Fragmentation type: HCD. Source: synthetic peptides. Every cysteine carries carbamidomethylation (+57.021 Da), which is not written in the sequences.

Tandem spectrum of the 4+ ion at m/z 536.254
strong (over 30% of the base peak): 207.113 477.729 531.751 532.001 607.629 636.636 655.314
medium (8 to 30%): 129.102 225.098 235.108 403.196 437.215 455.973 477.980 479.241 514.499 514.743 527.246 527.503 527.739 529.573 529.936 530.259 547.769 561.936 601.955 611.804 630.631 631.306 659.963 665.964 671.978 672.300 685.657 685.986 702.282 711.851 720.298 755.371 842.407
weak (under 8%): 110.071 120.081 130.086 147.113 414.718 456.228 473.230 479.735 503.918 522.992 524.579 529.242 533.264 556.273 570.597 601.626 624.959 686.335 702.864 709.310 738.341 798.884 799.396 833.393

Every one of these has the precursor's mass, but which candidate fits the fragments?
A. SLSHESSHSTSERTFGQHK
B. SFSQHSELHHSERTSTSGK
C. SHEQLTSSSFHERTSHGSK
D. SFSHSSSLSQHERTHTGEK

D

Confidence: 0.99
Fragment annotation: 110.071 = H immonium, 120.081 = F immonium, 129.102 = y1-18, 130.086 = y1-17, 147.113 = y1, 207.113 = a2, 225.098 = SH internal, 235.108 = b2, 414.718 = y7^2, 437.215 = y11^3, 455.973 = y16^4, 456.228 = y16^4 isotope, 477.729 = y17^4, 477.980 = y17^4 isotope, 479.241 = y8^2, 503.918 = y13^3, 514.499 = y18^4, 524.579 = b14^3, 531.751 = parent-18^4, 532.001 = parent-17^4, 547.769 = y9^2, 561.936 = y15^3, 607.629 = y16^3, 611.804 = y10^2, 636.636 = y17^3, 655.314 = y11^2, 665.964 = b18^3, 685.657 = y18^3, 685.986 = y18^3 isotope, 702.282 = b7-18, 702.864 = y12-18^2, 711.851 = y12^2, 720.298 = b7, 755.371 = y13^2, 798.884 = y14^2, 833.393 = b8, 842.407 = y15^2